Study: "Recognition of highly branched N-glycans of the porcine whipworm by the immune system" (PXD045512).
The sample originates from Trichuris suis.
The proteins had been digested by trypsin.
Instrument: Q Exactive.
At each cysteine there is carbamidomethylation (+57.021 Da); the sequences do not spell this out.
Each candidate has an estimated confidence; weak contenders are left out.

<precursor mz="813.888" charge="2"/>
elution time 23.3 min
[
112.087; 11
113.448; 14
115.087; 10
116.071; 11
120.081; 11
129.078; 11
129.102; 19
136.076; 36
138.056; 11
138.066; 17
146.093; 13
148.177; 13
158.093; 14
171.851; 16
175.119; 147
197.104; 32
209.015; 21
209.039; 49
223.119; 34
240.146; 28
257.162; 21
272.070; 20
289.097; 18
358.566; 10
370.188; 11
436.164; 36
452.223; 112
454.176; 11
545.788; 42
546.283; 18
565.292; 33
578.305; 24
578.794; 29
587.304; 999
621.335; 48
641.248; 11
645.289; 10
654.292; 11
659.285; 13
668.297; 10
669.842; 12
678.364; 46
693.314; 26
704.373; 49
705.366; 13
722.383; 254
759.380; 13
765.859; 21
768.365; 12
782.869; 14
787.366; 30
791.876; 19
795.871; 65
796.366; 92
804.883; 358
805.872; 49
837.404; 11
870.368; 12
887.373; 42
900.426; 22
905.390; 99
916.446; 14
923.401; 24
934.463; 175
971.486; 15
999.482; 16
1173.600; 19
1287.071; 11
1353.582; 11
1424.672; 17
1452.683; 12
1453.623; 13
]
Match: QCFTRPDTPSYVR, 0.99
Calculated monoisotopic mass: 1625.7620 Da; Intensity explained: 70%; Backbone bonds with an ion: 9 of 12; Neutral mass: 1625.761 Da; Residues whose order the peaks leave open: Q1-C2, P9-Y11
Assignments: 587.30 = y10-H2O(2+); 804.88 = p-H2O(2+); 722.38 = y6; 934.46 = y8; 175.12 = y1; 905.39 = b7; 704.37 = y6-H2O; 621.34 = y5; 887.37 = b7-H2O; 545.79 = y9(2+); 436.16 = b3; 136.08 = Imm-Y; 693.31 = b5; 257.16 = y2-NH3; 272.07 = b2-NH3; 1173.60 = y10-H2O; 289.10 = b2; 158.09 = y1-NH3; 916.45 = y8-H2O; 705.37 = y6-NH3; 669.84 = y11(2+); 1452.68 = b12; 837.40 = y7; 1353.58 = b11; 112.09 = Imm-R-NH3; 120.08 = Imm-F; 668.30 = b11-H2O(2+)